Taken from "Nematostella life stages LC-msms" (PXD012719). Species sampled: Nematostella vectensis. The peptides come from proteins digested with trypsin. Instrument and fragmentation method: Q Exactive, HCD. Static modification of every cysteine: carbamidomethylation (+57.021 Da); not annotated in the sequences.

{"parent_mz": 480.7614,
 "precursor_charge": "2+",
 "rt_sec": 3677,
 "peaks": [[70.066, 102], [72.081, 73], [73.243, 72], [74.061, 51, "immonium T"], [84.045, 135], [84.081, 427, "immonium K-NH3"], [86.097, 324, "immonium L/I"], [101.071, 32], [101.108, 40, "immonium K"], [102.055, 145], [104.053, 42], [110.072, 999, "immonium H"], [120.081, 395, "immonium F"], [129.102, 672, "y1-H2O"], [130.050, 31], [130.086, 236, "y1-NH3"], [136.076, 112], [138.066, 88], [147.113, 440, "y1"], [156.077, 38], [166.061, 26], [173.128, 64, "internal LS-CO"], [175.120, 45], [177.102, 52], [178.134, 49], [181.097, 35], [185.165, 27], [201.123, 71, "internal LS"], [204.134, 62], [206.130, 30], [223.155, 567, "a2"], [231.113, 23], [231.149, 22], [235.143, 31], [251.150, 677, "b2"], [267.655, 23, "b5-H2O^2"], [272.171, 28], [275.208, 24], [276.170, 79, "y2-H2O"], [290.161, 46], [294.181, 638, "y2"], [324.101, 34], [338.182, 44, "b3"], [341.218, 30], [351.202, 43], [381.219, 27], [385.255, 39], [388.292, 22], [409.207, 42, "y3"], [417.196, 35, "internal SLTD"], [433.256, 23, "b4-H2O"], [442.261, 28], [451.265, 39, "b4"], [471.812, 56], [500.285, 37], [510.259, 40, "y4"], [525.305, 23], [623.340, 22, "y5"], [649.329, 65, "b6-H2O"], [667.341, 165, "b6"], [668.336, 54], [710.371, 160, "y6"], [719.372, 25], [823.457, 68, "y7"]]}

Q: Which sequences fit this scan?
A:
#1 HLSLTDFK - 0.99